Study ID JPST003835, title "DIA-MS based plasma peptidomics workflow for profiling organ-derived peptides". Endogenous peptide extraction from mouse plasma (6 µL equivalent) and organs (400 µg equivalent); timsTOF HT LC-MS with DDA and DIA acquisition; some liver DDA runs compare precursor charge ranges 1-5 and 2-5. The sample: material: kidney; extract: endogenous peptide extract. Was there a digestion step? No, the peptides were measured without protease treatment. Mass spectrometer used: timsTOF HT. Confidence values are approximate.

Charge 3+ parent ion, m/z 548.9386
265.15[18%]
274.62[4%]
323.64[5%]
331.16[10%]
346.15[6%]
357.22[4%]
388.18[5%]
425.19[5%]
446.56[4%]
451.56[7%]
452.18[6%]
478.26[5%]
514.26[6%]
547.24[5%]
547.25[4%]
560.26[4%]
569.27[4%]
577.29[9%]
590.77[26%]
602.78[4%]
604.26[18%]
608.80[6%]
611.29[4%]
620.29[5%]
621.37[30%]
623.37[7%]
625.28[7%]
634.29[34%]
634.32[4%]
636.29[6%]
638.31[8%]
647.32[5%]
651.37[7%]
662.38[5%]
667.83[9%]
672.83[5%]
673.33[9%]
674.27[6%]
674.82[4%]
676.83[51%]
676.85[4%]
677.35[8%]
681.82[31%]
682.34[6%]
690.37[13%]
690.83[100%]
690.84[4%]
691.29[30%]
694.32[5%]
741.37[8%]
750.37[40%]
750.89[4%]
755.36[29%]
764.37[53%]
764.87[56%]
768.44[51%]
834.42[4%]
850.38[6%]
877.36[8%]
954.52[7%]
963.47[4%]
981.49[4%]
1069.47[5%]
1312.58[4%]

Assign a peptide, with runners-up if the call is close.
SKDSEGSWFRSLFV
Estimated probability: 99%
Could also be: -

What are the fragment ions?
[(265.15, "y2"), (331.16, "b3"), (346.15, "b7++"), (547.24, "b5"), (577.29, "internal SWFR"), (590.77, "b10++"), (604.26, "b6"), (621.37, "y5"), (625.28, "b11-H2O++"), (634.29, "b11++"), (674.27, "b7-NH3"), (681.82, "b12-H2O++"), (690.83, "b12++"), (691.29, "b7"), (755.36, "b13-H2O++"), (764.37, "b13++"), (764.87, "b13++ M+1"), (768.44, "y6"), (877.36, "b8"), (954.52, "y7")]

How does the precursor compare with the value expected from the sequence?
The theoretical value, m/z 548.9387, yields a relative error of -0.2 ppm.

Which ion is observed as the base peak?
Peak at m/z 690.83, assigned b12++: the first 12 residues (SKDSEGSWFRSL), charge 2+.